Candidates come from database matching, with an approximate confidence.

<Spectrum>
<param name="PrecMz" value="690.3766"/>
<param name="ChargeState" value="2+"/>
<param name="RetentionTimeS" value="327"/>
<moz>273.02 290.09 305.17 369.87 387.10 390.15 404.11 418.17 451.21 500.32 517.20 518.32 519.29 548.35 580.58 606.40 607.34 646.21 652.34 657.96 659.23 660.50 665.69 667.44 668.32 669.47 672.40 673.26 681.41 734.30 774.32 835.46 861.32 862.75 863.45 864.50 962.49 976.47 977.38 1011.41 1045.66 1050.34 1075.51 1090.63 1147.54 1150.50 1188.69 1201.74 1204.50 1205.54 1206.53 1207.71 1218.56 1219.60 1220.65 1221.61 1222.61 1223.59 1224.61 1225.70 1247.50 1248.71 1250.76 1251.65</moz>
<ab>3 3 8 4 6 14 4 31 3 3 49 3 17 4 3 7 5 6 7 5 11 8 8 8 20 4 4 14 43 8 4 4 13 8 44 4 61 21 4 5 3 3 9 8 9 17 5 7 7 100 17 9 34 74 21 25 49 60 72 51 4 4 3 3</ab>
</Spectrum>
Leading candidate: (itraq8)-LTSQEINDR (99%)
Modified residues: an iTRAQ 8-plex tag on the N-terminus
Chemical formula: C50[13C]7H98N17[15N]O21
Precursor mass error: +2.0 ppm
Matched intensity: 44%
Backbone bonds with an ion: 8 of 8
Source protein: Proteasome subunit alpha type-2 (PRE8, P23639)
Protein positions: 238-246
Observed mass: 1378.739 Da
Residues whose order the peaks leave open: none
Fragment assignments:
b8 1205.54
y8 962.49
y4 517.20
b5 863.45
precursor-H2O 2+ 681.41
b1 418.17
b6 976.47
b8 iso1 1206.53
b2 519.29
a1 390.15
y7 861.32
b4 734.30
b7 1090.63
b3 606.40
y3-NH3 387.10
y5 646.21
y3 404.11
y6 774.32
b6 iso1 977.38
b5 iso1 864.50
a5 835.46
y4 iso1 518.32
y2 290.09
y2-NH3 273.02

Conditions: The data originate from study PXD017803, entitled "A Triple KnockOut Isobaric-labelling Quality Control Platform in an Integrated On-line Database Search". Taxonomy: Saccharomyces cerevisiae. Digest: trypsin. Precursor fragmentation: CID. The fragment scans are low resolution (about ±0.5 m/z).